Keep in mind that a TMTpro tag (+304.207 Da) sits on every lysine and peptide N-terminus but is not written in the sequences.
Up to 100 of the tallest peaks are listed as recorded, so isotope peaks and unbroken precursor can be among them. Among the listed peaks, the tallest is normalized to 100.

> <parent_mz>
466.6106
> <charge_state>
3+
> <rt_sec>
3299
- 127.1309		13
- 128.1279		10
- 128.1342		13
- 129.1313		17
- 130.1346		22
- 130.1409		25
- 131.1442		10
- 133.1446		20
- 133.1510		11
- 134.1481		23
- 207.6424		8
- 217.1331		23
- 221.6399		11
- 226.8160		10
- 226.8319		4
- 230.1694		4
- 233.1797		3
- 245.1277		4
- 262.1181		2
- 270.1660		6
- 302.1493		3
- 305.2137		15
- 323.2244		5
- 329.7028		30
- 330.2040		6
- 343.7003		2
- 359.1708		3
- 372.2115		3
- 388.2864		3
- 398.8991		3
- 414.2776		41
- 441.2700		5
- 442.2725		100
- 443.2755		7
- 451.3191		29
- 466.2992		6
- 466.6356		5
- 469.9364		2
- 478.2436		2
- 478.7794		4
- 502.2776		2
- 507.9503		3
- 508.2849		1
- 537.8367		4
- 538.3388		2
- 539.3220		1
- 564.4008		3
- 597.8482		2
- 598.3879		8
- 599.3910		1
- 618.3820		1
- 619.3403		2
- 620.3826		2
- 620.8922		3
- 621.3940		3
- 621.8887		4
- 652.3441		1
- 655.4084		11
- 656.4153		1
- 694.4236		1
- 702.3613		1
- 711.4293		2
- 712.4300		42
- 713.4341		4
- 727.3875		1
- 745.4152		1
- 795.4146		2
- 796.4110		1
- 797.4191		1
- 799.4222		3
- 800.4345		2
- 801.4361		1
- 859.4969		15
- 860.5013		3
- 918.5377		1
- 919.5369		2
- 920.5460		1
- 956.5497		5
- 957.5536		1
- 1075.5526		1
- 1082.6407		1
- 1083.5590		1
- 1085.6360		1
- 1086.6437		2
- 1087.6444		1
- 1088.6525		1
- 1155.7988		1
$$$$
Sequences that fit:
  HPFGGFK: firm
Modifications: only the fixed ones; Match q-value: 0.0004; Organism: Bdellovibrio bacteriovorus; Measured neutral mass: 1396.810 Da; Residues the ladder does not order: none
Peak assignments:
127.1309 reporter ion
128.1279 reporter ion
128.1342 reporter ion
129.1313 reporter ion
130.1346 reporter ion
130.1409 reporter ion
131.1442 reporter ion
133.1446 reporter ion
133.1510 reporter ion
134.1481 reporter ion
217.1331 int(PF-CO)
221.6399 b1 2+
245.1277 int(PF)
262.1181 int(FGG)
270.1660 b2 2+
302.1493 int(PFG)
305.2137 whole tag
343.7003 b3 2+
359.1708 int(PFGG)
372.2115 b4 2+
414.2776 a1
442.2725 b1
443.2755 b1 isotope
451.3191 y1
478.7794 y6 2+
539.3220 b2
598.3879 y2
599.3910 y2 isotope
655.4084 y3
656.4153 y3 isotope
694.4236 y4-H2O
712.4300 y4
713.4341 y4 isotope
859.4969 y5
860.5013 y5 isotope
956.5497 y6
957.5536 y6 isotope

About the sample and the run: Species of origin: Bdellovibrio bacteriovorus HD100. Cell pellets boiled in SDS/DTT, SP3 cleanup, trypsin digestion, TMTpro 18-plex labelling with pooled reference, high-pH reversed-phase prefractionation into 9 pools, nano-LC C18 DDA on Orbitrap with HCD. The sample: strain: HD100 and K-12 MG1655; material: cell pellet; genotype: wild type; medium: Ca/HEPES buffer. Proteins were cut into peptides with trypsin. Instrument | Orbitrap Fusion Lumos.